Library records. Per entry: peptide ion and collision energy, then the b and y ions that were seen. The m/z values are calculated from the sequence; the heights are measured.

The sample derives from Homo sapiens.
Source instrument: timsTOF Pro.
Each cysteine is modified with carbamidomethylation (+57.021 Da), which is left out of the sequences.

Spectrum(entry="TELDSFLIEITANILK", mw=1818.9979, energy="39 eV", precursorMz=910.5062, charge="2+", mz=[1476.831, 1447.731, 1361.804, 1274.772, 1262.651, 1161.604, 1127.703, 1048.520, 1014.619, 919.477, 901.535, 806.393, 772.493, 693.309, 659.409, 558.361, 546.241, 487.324, 459.209, 373.281, 260.197, 231.098], intensity=[9, 18, 25, 29, 34, 15, 43, 23, 36, 25, 84, 44, 100, 34, 38, 42, 21, 34, 52, 38, 62, 77], ann=["y13", "b13", "y12", "y11", "b11", "b10", "y10", "b9", "y9", "b8", "y8", "b7", "y7", "b6", "y6", "y5", "b5", "y4", "b4", "y3", "y2", "b2"])

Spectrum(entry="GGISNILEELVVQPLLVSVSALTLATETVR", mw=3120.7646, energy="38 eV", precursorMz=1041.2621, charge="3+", mz=[1447.826, 1352.742, 1347.748, 1290.747, 1260.716, 1234.205, 1224.683, 1161.647, 1125.615, 1074.615, 1026.547, 1003.578, 999.086, 949.552, 913.463, 890.494, 885.522, 789.446, 784.420, 723.912, 676.362, 674.378, 655.377, 630.862, 605.325, 542.293, 504.278, 429.209, 375.235, 274.187, 228.134], intensity=[13, 6, 29, 23, 33, 23, 24, 37, 33, 13, 28, 54, 16, 37, 25, 34, 53, 100, 17, 26, 93, 19, 24, 25, 73, 41, 99, 39, 52, 23, 31], ann=["y27++", "b13", "y13", "y24++", "y12", "y23++", "b12", "y11", "b11", "y10", "b10", "y9", "y19++", "y18++", "b9", "y8", "y17++", "y7", "b8", "y14++", "y6", "y13++", "b7", "y12++", "y5", "b6", "y4", "b5", "y3", "y2", "b3"])

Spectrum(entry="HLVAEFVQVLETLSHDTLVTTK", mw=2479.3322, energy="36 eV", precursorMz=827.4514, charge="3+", mz=[1117.097, 1114.610, 1066.573, 1066.068, 914.494, 796.435, 561.361, 557.809, 550.298, 421.256, 350.219, 349.208], intensity=[14, 48, 33, 31, 20, 30, 48, 81, 30, 52, 100, 40], ann=["b20++", "y10", "b19++", "y19++", "y8", "b7", "y5", "y10++", "b5", "b4", "b3", "y3"])

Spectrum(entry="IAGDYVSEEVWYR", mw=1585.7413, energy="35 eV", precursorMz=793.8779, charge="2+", mz=[1412.637, 1402.627, 1345.606, 1230.579, 1067.516, 1063.494, 968.447, 964.426, 881.415, 835.383, 752.373, 706.341, 623.330, 619.309, 524.262, 520.240, 357.177, 338.182], intensity=[21, 41, 12, 20, 24, 3, 100, 21, 37, 39, 56, 15, 43, 45, 36, 77, 75, 59], ann=["b12", "y11", "y10", "y9", "y8", "b10", "y7", "b9", "y6", "b8", "y5", "b7", "y4", "b6", "y3", "b5", "b4", "y2"])

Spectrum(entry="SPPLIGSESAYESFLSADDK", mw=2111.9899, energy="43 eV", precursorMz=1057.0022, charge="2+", mz=[1332.595, 1231.584, 1102.542, 939.478, 882.420, 868.441, 781.409, 652.366, 648.320, 565.334, 535.236, 508.313, 395.229, 282.145], intensity=[40, 100, 60, 17, 34, 44, 35, 72, 84, 31, 72, 56, 82, 66], ann=["y12", "b12", "b11", "b10", "y8", "b9", "b8", "b7", "y6", "b6", "y5", "b5", "b4", "b3"])